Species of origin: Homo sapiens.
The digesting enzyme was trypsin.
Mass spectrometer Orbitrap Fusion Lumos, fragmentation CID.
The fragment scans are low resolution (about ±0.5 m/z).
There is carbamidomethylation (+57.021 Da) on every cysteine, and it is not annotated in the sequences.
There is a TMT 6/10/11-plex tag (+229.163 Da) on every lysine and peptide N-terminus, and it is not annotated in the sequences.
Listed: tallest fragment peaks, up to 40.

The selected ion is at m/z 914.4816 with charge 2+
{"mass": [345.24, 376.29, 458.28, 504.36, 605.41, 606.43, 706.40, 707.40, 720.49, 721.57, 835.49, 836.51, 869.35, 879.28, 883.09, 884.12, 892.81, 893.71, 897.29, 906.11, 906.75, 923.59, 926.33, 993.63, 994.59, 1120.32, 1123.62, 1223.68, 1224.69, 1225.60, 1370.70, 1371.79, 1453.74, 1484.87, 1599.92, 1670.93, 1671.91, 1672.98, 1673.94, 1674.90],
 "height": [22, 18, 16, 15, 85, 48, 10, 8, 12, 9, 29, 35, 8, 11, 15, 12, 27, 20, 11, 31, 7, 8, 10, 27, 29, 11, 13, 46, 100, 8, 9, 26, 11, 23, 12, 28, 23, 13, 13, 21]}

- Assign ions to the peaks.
  y1 +K (376.29), y2 +Q (504.36), y4 +DT (720.49), y6 +SW (993.63), y8 +TE (1223.68), y9 +F (1370.70), b1 +D (345.24), b2 +L (458.28), b4 +FT (706.40), b5 +E (835.49), y3 or b3 (605.41)

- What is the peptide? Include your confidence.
  * DLFTESWDTQK | 0.99

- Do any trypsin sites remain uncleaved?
  Count: 0.

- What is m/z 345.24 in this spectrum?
  For m/z 345.24, the assignment is b1: the first residue (D), charge 1+.